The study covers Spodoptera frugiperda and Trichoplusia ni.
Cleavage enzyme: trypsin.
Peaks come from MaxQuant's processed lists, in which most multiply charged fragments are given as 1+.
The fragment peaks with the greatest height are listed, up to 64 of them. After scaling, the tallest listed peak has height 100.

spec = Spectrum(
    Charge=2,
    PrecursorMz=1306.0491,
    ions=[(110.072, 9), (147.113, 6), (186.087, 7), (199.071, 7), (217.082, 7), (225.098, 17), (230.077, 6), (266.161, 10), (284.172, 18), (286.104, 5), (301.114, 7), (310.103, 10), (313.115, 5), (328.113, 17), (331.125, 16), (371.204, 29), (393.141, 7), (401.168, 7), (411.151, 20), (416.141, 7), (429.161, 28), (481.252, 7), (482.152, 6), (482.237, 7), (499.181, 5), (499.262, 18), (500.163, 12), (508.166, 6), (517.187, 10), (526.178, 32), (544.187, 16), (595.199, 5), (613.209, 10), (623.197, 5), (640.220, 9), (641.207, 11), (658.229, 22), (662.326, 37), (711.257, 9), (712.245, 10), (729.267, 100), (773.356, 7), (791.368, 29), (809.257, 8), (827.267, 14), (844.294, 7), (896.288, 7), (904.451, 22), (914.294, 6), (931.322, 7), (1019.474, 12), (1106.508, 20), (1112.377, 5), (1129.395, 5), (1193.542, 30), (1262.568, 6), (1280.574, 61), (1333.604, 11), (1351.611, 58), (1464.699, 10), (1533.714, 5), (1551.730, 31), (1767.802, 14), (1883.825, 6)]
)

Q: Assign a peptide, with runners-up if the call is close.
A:
1. (-17.03)-QSETDNADSESLASSSDIEYQSHK (0.99)

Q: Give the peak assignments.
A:
110.07	H immonium
147.11	y1
186.09	NA internal
199.07	b2
217.08	SE internal
225.10	SH internal
230.08	DN internal
266.16	y2-H2O
284.17	y2
301.11	DNA internal
310.10	b3-H2O
313.12	TDN-H2O internal
328.11	b3
331.13	TDN internal
371.20	y3
401.17	a4
411.15	b4-H2O
416.14	DNAD internal
429.16	b4
481.25	y4-H2O
482.24	y4-NH3
499.26	y4
526.18	b5-H2O
544.19	b5
640.22	b6-H2O
641.21	b6-NH3
658.23	b6
662.33	y5
711.26	b7-H2O
712.25	b7-NH3
729.27	b7
773.36	y6-H2O
791.37	y6
827.27	b8-NH3
844.29	b8
904.45	y7
914.29	b9-NH3
931.32	b9
1019.47	y8
1106.51	y9
1129.40	b11-H2O
1193.54	y10
1262.57	y11-H2O
1280.57	y11
1333.60	y12-H2O
1351.61	y12
1464.70	y13
1533.71	y14-H2O
1551.73	y14
1767.80	y16

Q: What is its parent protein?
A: SFRICE_006550 (SFRICE_006550, A0A2H1W5C2, Spodoptera frugiperda), residues 411 to 434; it is shared, with other genes numbering 2.

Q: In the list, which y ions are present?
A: y1, y2, y3, y4, y5, y6, y7, y8, y9, y10, y11, y12, y13, y14 and y16.